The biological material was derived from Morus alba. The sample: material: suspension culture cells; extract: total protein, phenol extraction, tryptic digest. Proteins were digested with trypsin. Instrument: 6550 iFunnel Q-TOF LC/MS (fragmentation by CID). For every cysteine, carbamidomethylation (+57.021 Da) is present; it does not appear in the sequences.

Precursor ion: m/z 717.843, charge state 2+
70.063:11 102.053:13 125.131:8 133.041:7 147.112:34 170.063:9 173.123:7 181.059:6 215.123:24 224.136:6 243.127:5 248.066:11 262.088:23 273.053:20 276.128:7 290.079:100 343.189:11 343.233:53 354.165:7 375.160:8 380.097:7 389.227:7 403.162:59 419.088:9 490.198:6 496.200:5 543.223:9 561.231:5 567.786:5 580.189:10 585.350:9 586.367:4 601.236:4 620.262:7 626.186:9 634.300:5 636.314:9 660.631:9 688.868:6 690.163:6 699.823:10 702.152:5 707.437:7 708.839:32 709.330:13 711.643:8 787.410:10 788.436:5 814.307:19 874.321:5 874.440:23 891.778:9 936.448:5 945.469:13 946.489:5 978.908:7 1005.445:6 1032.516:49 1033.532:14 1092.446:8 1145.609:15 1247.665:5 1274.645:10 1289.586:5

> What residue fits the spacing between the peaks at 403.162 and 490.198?
The gap is 87.036, which matches serine (S), residue mass 87.032.

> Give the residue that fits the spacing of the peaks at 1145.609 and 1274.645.
Spacing 129.036 -> glutamate (E), residue mass 129.043.

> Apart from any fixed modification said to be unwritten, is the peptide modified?
No modifications to list.

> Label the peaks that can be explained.
147.112 [y1], 343.233 [y3], 787.410 [y7], 874.440 [y8], 1032.516 [y10], 1145.609 [y11], 1274.645 [y12], 290.079 [b2], 403.162 [b3], 490.198 [b4], 561.231 [b5], 1092.446 [b10], 543.223 [b5-H2O], 133.041 [a1], 708.839 [precursor-H2O++], 709.330 [precursor-NH3++], 70.063 [immonium P], 102.053 [immonium E]

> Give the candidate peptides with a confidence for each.
CEISASSDLEPVK (99%)